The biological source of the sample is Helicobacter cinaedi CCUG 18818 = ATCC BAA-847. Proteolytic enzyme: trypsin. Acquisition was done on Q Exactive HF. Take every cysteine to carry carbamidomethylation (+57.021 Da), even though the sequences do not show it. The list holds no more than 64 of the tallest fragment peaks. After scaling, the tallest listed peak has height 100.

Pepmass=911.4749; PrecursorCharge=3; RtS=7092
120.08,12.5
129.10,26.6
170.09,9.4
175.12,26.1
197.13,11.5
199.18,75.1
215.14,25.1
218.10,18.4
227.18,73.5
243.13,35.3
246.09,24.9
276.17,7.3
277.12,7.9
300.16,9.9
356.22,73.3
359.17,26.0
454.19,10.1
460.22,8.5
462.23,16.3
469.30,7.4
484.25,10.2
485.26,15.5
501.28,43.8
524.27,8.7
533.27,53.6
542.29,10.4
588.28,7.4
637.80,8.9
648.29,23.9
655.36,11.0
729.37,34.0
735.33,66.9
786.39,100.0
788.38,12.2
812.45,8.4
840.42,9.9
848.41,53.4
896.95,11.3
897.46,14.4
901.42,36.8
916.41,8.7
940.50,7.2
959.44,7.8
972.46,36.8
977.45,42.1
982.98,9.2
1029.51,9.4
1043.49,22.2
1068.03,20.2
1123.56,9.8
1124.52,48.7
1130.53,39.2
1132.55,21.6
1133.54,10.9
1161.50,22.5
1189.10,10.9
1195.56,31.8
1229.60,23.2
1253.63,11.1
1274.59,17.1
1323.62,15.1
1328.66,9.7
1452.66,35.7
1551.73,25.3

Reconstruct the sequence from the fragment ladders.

Precursor m/z 911.4749 at 3+ works out to 2731.403 Da neutral mass.

Reading the y ions from the C-terminus, with water plus a proton (19.018) as the start:
y1 175.12: +156.10 = R
y? 462.23: +287.11 = a gap, perhaps T + W
y? 533.27: +71.04 = A
y? 648.29: +115.02 = D
y? 735.33: +87.04 = S
y? 848.41: +113.08 = L/I
y? 977.45: +129.04 = E
y? 1124.52: +147.07 = F
y? 1195.56: +71.04 = A
y? 1323.62: +128.06 = Q
y? 1452.66: +129.04 = E
y? 1551.73: +99.07 = V
Last y ion to MH+: 1180.68 = a gap that this step does not resolve

b series, read from the N-terminus, beginning at a proton (1.007):
b2 227.18: +226.17 = a gap consistent with L/I + L/I
b3 356.22: +129.04 = E
b4 469.30: +113.08 = L/I
b? 655.36: +186.06 = a gap, perhaps W, or A + D, or E + G
b? 940.50: +285.14 = a gap, perhaps E + R, or V + W

Between the cleavages of b 940.50 and y 1551.73, by the precursor mass: 241.19 = a gap, perhaps K + L/I

Result: [gap 226.17]EL[gap 186.06][gap 285.14][gap 241.19]VEQAFELSDA[gap 287.11]R, incomplete where a mass is shown. L = Leu or Ile.

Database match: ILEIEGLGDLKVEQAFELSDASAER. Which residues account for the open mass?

IL accounts for the 226.17 gap (calc. 226.168).
EG accounts for the 186.06 gap (calc. 186.064).
LGD accounts for the 285.14 gap (calc. 285.132).
LK accounts for the 241.19 gap (calc. 241.179).
SAE accounts for the 287.11 gap (calc. 287.112).
The whole peptide comes to 2731.392 Da, against 2731.403 measured.

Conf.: almost certain, 99%
Peak annotations:
F immonium: 120.08
y1: 175.12
a2: 199.18
int. LE-CO: 215.14
b2: 227.18
int. LE: 243.13
int. FE: 277.12
int. IEG: 300.16
b3: 356.22
y4: 462.23
b4: 469.30
int. LEIE: 485.26
y5: 533.27
y6: 648.29
b6: 655.36
y7: 735.33
y15²⁺: 840.42
y8: 848.41
y16²⁺: 896.95
y16²⁺ 13C: 897.46
b9: 940.50
y9-H2O: 959.44
y9: 977.45
y18²⁺: 982.98
y20²⁺: 1068.03
y21-H2O²⁺: 1123.56
y10: 1124.52
y21²⁺: 1132.55
y22²⁺: 1189.10
y11: 1195.56
y23²⁺: 1253.63
y12: 1323.62
y13: 1452.66
y14: 1551.73